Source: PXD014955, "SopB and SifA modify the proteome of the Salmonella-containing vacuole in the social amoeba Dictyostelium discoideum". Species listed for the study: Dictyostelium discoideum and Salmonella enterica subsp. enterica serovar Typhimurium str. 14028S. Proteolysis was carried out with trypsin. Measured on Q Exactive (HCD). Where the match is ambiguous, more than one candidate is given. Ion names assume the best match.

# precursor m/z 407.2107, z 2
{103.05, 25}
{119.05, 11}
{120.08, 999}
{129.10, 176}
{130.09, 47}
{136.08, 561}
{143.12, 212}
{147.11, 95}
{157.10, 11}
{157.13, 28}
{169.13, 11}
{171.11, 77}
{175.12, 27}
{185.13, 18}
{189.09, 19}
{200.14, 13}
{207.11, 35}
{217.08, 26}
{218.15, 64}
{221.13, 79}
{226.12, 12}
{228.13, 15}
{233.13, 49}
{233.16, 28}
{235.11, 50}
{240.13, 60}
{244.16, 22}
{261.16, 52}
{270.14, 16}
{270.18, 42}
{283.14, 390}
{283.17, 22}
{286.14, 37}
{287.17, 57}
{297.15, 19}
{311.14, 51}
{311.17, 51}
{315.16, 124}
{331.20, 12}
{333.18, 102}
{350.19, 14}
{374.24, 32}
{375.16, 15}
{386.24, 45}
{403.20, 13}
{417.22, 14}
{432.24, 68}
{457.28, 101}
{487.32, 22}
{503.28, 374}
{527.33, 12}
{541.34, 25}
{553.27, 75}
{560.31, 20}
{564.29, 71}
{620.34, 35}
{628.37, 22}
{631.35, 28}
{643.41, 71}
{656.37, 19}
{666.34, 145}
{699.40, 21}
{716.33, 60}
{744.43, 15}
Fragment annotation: y1 (147.11) | y2 (218.15) | y3 (333.18) | y4 (432.24) | y5 (503.28) | y6 (666.34) | b2 (311.14) | y1-H2O (129.10) | y1-NH3 (130.09) | y2-H2O (200.14) | y3-H2O (315.16) | a2 (283.14) | AV-CO internal (143.12) | AV internal (171.11) | YA-CO internal (207.11) | YA internal (235.11) | AVS(fo) internal (286.14) | imm(F) (120.08) | imm(Y) (136.08)
Best candidate: FYAVS(fo)AK
ID confidence: fairly high, 90%
PTMs: formylation on S5
Precursor error: -0.0 ppm
Bond coverage: 6 of 6
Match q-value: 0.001
Protein: Calreticulin (crtA, Q23858)
Precursor neutral mass: 812.407 Da